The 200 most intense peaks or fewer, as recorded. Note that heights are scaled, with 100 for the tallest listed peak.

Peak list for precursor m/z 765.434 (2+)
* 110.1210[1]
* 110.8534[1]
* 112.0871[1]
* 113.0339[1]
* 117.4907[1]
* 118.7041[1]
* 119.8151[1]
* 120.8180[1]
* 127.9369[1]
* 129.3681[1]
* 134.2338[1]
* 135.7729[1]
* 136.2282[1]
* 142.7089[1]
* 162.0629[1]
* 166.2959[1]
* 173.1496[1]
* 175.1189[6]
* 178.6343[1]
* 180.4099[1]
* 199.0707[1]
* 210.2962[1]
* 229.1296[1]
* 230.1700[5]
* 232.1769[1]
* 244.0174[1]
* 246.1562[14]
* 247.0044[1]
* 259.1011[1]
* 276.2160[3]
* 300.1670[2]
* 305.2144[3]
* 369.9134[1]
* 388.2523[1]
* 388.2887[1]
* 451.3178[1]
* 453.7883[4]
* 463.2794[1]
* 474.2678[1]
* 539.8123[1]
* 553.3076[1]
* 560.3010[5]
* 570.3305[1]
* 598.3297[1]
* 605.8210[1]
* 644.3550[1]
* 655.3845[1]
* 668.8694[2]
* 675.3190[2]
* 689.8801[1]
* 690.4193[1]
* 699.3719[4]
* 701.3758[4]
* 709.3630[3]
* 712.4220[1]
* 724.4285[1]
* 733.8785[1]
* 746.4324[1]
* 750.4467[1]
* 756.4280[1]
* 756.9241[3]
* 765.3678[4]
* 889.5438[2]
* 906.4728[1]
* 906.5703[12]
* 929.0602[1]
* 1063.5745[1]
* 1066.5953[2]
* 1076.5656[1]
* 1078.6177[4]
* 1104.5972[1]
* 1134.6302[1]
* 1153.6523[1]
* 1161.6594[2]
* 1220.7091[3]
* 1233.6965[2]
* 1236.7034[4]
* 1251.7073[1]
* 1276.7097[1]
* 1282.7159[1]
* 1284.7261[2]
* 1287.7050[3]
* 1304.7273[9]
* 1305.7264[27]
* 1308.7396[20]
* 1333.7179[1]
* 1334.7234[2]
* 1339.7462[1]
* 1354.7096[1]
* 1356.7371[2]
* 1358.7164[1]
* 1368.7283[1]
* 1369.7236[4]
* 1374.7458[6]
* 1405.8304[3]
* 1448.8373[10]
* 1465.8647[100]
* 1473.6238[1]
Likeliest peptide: (tmtpro)-M(ox)GDK(tmtpro)VEAR
Probability: 0.98
Chemical formula: C52[13C]14H114N14[15N]4O20S | Matched intensity: 18% | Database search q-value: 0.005
Annotation: 112.0871: Imm-R-NH3 | 175.1189: y1+ | 229.1296: y2-NH3+ | 246.1562: y2+ | 305.2144: intact tag | 453.7883: y5++ | 474.2678: y4+ | 539.8123: y7++ | 560.3010: b3-CH4SO+ | 756.4280: precursor-H2O++ | 756.9241: precursor-NH3++ | 889.5438: y5-NH3+ | 906.5703: y5+ | 1078.6177: y7+ | 1220.7091: b6-CH4SO+

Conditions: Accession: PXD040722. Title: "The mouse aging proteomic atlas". Taxon: Mus musculus. Recorded for this sample: strain: C57BL/6J; genotype: wild type; mixed in run: ages 6, 15, 24 and 30 months. Enzyme used for proteolysis: trypsin. The data come from Orbitrap Fusion Lumos.